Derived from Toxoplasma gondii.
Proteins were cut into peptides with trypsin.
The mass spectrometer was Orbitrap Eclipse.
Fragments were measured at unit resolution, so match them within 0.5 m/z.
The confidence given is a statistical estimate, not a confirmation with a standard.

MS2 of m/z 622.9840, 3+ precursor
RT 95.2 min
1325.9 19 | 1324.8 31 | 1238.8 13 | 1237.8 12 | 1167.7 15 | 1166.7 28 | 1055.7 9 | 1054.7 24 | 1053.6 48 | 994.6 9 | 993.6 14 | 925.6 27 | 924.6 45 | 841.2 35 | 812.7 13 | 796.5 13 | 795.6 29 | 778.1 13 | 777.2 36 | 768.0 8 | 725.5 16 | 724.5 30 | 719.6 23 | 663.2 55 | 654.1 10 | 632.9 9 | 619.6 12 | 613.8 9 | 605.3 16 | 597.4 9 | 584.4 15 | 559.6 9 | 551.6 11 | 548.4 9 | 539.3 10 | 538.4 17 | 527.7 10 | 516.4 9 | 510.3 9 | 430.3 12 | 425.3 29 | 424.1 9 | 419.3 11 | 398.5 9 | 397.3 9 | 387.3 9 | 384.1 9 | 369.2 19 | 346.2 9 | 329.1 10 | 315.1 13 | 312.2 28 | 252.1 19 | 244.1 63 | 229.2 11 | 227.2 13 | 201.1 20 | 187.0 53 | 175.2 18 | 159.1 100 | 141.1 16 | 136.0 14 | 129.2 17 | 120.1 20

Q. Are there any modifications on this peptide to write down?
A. None to report.

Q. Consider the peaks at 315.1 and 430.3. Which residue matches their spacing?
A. The gap equals 115.2 and corresponds to aspartate (D), which has a residue mass of 115.0.

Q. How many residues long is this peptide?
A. The peptide is 17 residues long.

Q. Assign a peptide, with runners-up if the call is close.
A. DAGADISALEEAWLLHR - confident, 99%

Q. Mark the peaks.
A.
* 159.1 = immonium W
* 175.2 = y1
* 187.0 = b2
* 244.1 = b3
* 312.2 = y2
* 315.1 = b4
* 425.3 = y3
* 430.3 = b5
* 527.7 = b11-H2O²⁺ or y8²⁺
* 538.4 = y4
* 619.6 = y10²⁺
* 663.2 = y11²⁺
* 719.6 = y12²⁺
* 724.5 = y5
* 725.5 = y5+i
* 777.2 = y13²⁺
* 795.6 = y6
* 796.5 = y6+i
* 812.7 = y14²⁺
* 841.2 = y15²⁺
* 924.6 = y7
* 925.6 = y7+i
* 1053.6 = y8
* 1054.7 = y8+i
* 1166.7 = y9
* 1167.7 = y9+i
* 1237.8 = y10
* 1324.8 = y11
* 1325.9 = y11+i